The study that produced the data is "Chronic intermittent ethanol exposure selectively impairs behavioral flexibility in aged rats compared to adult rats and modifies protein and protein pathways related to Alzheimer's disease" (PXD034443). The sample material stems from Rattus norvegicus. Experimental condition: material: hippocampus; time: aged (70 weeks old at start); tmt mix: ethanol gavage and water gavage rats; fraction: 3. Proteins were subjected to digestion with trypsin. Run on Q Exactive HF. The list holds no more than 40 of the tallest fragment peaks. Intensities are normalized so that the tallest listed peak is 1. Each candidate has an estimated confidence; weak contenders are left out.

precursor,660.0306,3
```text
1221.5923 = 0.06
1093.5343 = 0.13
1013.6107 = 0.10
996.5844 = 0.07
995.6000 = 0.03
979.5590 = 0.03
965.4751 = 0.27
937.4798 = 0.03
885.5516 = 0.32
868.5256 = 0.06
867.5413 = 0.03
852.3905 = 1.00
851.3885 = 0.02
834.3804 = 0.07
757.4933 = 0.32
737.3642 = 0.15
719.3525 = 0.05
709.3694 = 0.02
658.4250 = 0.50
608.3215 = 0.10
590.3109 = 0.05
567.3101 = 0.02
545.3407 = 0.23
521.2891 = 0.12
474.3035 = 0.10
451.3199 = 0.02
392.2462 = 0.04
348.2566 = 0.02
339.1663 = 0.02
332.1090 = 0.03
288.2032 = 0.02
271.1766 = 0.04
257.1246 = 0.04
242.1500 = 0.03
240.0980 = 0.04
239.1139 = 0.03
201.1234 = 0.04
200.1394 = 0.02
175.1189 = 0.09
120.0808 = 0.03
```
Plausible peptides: {"[TMTpro]-SESEDLQQVIASVLR": 0.99}
Modified residues: a TMTpro tag on the N-terminus
Monoisotopic mass: 1977.0703 Da
Bonds covered: 13 of 14
Protein match: Adenomatous polyposis coli protein (Apc, P70478)
Position in protein: 533-547
Organism: Rattus norvegicus
What each peak is:
mz,ion
175.1189,y1
242.1500,int(LQ)
257.1246,int(QQ)
271.1766,y2-17
288.2032,y2
332.1090,int(SED)
392.2462,b1
474.3035,y4
521.2891,b2
545.3407,y5
590.3109,b3-18
608.3215,b3
658.4250,y6
709.3694,a4
719.3525,b4-18
737.3642,b4
757.4933,y7
834.3804,b5-18
852.3905,b5
867.5413,y8-18
868.5256,y8-17
885.5516,y8
937.4798,a6
965.4751,b6
995.6000,y9-18
996.5844,y9-17
1013.6107,y9
1093.5343,b7
1221.5923,b8